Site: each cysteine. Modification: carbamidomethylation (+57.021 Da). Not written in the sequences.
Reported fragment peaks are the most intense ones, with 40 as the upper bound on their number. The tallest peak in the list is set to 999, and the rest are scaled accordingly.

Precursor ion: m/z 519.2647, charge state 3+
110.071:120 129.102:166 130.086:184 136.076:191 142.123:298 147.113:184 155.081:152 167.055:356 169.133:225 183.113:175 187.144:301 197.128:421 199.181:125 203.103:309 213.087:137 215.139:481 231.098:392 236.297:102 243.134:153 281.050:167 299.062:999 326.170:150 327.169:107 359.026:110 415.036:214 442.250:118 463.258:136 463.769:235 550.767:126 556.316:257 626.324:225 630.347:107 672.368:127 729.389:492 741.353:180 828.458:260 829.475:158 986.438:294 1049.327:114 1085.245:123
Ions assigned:
147.113  y1
626.324  y5
741.353  y6
986.438  y8
215.139  b2
129.102  y1-H2O
130.086  y1-NH3
197.128  b2-H2O
326.170  b3-H2O
187.144  a2
110.071  immonium H
Likeliest peptide: LTEIINMDHENVK 0.90
Monoisotopic mass: 1554.7712 Da | Error: +0.7 ppm | Share of listed intensity explained: 29% | Backbone bonds with an ion: 5 of 12 | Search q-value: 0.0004 | Observed mass: 1554.772 Da | Order taken from the database: L1-T2, E3-I5, N6-M7, H9-V12

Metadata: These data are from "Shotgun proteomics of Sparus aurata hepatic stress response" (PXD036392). Taxonomy: Sparus aurata. Recorded for this sample: material: liver; trial: overcrowding; time: 54 days. The digest was prepared with trypsin. MS instrument: Q Exactive.